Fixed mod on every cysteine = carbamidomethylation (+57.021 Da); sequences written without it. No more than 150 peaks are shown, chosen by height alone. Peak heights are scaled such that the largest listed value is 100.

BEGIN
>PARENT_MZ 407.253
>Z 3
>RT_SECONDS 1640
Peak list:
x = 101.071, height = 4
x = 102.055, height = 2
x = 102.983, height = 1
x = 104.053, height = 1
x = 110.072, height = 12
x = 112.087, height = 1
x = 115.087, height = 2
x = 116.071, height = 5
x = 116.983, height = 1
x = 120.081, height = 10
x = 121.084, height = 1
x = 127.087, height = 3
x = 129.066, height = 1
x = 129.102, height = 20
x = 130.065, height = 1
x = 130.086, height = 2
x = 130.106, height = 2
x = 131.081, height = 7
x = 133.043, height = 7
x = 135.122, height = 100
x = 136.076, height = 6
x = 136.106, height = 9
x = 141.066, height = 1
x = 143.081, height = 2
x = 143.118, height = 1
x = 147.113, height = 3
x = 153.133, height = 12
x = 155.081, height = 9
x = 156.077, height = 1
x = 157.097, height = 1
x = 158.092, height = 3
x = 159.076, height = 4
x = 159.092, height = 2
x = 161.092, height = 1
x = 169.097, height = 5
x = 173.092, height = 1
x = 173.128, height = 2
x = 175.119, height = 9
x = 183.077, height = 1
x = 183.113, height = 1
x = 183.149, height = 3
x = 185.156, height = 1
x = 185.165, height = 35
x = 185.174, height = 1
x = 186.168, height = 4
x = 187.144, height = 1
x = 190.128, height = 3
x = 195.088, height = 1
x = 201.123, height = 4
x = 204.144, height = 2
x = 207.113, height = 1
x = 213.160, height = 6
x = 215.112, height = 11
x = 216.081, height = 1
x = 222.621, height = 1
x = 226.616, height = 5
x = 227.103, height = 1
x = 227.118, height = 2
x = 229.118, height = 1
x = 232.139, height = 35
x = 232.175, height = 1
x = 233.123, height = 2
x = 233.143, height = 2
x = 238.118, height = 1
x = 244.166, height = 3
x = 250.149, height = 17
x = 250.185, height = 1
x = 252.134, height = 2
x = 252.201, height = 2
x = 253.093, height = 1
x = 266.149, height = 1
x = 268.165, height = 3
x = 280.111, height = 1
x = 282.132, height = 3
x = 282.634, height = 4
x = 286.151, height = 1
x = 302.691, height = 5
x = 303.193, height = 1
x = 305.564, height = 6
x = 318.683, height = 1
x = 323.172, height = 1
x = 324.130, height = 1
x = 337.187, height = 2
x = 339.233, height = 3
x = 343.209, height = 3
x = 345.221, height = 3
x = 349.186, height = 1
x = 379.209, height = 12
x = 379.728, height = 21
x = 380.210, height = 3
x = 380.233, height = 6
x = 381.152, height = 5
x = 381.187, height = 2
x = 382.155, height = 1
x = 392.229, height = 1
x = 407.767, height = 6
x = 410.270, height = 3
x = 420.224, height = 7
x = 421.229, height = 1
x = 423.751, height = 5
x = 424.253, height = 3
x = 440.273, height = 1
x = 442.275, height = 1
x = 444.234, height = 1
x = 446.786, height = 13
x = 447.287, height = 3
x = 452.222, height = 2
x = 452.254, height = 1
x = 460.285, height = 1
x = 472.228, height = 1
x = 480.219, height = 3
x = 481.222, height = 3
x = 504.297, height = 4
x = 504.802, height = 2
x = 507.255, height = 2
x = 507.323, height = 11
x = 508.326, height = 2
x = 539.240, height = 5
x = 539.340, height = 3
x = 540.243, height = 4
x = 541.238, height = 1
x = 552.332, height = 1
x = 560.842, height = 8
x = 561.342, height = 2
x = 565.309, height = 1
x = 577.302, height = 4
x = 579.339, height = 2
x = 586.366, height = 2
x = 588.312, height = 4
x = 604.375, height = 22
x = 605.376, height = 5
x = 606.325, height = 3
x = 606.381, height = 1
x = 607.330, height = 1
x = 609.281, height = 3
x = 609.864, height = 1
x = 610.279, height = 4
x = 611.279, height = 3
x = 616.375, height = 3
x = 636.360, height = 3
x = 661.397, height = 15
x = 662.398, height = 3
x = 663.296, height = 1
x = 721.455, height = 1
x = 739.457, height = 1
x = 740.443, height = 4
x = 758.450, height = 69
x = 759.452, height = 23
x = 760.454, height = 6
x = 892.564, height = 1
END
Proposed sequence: VLDK(+6.02)PGPPASVK(+6.02)
Probability correct: 0.99
Not ruled out: nothing close
Modified residues: a heavy SILAC label on K4 and a heavy SILAC label on K12
Elemental formula: C43[13C]12H94N14O16
Calculated monoisotopic mass: 1218.7375 Da
Explained intensity: 54%
Observed mass: 1218.737 Da
Stretches of unproven order: none
Peak annotations:
- y1-H2O, 135.12
- y1-NH3, 136.11
- y1, 153.13
- a2, 185.17
- a2 M+1, 186.17
- b2, 213.16
- int PGP, 252.13
- y2, 252.20
- int PPA, 266.15
- y6 2+, 302.69
- y6 2+ M+1, 303.19
- int GPPA, 323.17
- y3, 339.23
- int PGPP, 349.19
- y8 2+, 379.73
- y8 2+ M+1, 380.23
- y4, 410.27
- int PGPPA, 420.22
- int PGPPA M+1, 421.23
- y9 2+, 446.79
- y9 2+ M+1, 447.29
- int LDK(+6.02)P, 460.29
- y10 2+, 504.30
- y10 2+ M+1, 504.80
- int PGPPAS, 507.26
- y5, 507.32
- y5 M+1, 508.33
- y11-NH3 2+, 552.33
- y11 2+, 560.84
- y11 2+ M+1, 561.34
- y6-H2O, 586.37
- y6, 604.38
- y6 M+1, 605.38
- y6 M+2, 606.38
- b6, 616.38
- y7, 661.40
- y7 M+1, 662.40
- y8-H2O, 740.44
- y8, 758.45
- y8 M+1, 759.45
- y8 M+2, 760.45
- y9, 892.56

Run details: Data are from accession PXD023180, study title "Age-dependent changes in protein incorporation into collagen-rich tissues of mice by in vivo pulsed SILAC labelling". This one is from Mus musculus. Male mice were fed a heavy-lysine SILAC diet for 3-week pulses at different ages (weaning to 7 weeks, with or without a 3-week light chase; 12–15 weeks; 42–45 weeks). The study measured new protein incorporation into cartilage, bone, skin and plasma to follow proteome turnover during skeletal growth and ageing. The sample: treatment: pulsed SILAC heavy lysine diet. The protease used was trypsin. The technique used to fragment the peptides was HCD.